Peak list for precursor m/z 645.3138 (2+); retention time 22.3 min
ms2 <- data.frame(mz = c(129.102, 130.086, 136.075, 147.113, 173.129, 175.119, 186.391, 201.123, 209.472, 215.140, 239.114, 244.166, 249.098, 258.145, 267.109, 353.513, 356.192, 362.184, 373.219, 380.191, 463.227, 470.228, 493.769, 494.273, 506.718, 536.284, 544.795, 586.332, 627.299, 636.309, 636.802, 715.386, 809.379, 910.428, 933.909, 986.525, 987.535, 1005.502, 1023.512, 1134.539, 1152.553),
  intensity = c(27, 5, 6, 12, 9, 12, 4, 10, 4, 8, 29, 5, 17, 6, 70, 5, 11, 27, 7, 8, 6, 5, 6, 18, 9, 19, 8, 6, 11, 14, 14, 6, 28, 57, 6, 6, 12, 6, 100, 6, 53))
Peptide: HELTGSEYPTR
How sure: 0.99
Alternatives: none
Chemical formula: C55H84N16O20 | Mass error: +6.4 ppm | Explained intensity: 73% | Bond coverage: 7 of 10 | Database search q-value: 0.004 | Measured neutral mass: 1288.613 Da
Annotated peaks: 136.075: imm. Y, 175.119: y1, 215.140: internal LT, 239.114: a2, 249.098: b2-H2O, 267.109: b2, 356.192: y3-NH3, 362.184: b3-H2O, 373.219: y3, 380.191: b3, 463.227: b4-H2O, 536.284: y4, 636.309: parent-H2O²⁺, 636.802: parent-NH3²⁺, 809.379: y7, 910.428: y8, 1005.502: y9-H2O, 1023.512: y9, 1134.539: y10-H2O, 1152.553: y10

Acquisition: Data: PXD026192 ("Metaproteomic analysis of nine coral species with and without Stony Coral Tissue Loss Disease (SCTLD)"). Experimental condition: organism: Pseudodiploria strigosa; material: coral nubbin (tissue with skeleton). The protein sample was treated with trypsin for digestion. The data come from Orbitrap Fusion Lumos.